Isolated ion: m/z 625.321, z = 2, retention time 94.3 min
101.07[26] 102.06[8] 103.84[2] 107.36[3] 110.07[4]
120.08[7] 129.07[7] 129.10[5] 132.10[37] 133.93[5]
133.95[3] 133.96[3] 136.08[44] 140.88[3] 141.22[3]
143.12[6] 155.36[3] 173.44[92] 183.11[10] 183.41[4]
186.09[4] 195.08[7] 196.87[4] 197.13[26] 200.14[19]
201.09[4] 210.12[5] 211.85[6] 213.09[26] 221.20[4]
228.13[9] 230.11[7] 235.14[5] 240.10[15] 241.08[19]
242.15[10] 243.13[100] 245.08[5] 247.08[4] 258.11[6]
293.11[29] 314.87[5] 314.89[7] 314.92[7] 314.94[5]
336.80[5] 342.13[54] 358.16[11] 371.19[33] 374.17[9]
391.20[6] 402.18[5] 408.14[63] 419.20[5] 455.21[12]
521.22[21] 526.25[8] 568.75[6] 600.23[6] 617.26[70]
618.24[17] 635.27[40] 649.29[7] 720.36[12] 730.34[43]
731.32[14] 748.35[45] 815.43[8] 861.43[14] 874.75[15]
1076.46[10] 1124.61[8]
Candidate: QVYEDLIQEL
Probability correct: 99%
Other contenders: none found
Modified residues: none
Calculated monoisotopic mass: 1248.6238 Da
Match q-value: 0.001
Source protein: Nicotinamide riboside kinase 1 (NMRK1, Q9NWW6)
Residues: 180-189
Measured neutral mass: 1248.627 Da
Fragment annotation:
- y2-H2O, 243.13
- b5-H2O, 617.26
- internal YED, 408.14
- b6, 748.35
- immonium Y, 136.08
- b6-H2O, 730.34
- b5, 635.27
- y1, 132.10
- y3-H2O, 371.19
- internal YE, 293.11
- a1, 101.07
- internal YEDL, 521.22
- a2, 200.14
- b5-NH3, 618.24
- internal QE-H2O, 240.10
- b6-NH3, 731.32
- b7, 861.43
- a6, 720.36
- internal EDL, 358.16
- internal IQ, 242.15
- b2, 228.13
- b3-NH3, 374.17
- immonium E, 102.06
- internal QE-CO, 230.11
- b3, 391.20
- internal QE, 258.11
- internal ED, 245.08
- b2-H2O, 210.12

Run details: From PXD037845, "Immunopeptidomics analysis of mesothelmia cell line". This sample is of Homo sapiens origin. HLA class I immunopeptidome of a patient-derived epithelioid mesothelioma cell line, explored to find candidate tumor antigens (cancer testis antigens, endogenous retrovirus-derived and modified peptides) for vaccines. HLA-I peptides were immunoprecipitated from one cell line and fractionated into 10 pooled RP-HPLC fractions, each analysed by LC-MS/MS. Which protease was used? None; the peptides were measured undigested. MS used: Orbitrap Fusion.